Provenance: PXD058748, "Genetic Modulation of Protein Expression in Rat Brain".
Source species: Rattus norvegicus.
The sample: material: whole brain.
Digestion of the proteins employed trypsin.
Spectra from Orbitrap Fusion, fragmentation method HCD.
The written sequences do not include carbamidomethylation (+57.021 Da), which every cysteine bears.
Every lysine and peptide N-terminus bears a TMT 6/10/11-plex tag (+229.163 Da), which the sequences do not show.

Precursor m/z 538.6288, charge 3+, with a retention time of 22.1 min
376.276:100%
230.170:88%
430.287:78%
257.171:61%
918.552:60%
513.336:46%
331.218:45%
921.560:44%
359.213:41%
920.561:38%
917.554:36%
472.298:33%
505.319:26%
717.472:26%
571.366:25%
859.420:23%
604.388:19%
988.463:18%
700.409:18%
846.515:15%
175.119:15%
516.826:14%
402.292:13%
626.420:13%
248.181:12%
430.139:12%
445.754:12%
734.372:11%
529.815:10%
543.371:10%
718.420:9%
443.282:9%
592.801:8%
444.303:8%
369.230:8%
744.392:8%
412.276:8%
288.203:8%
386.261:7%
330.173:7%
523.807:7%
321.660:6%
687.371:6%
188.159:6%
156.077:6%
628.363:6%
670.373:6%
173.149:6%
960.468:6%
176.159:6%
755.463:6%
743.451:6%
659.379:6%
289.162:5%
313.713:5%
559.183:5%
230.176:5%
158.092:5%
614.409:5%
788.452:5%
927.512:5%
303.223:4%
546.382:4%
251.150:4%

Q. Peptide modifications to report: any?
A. Modified: yes (oxidation on M5).

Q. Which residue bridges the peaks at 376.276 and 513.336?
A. gap=137.060; residue=histidine (H); residue mass=137.059

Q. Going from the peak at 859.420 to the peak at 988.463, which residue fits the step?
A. Delta = 129.043; match: glutamate (E) (residue mass 129.043).

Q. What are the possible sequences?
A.
1. GVDNM[Oxidation]PELHK: firm

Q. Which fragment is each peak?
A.
m/z 230.170: cleaved tag
m/z 257.171: y2²⁺
m/z 313.713: y3²⁺
m/z 369.230: y4-H2O²⁺
m/z 376.276: y1
m/z 386.261: b2
m/z 513.336: y2
m/z 626.420: y3
m/z 755.463: y4
m/z 859.420: b6
m/z 960.468: a7
m/z 988.463: b7

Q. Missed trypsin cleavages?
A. Zero.

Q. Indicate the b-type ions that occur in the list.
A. b2, b6 and b7.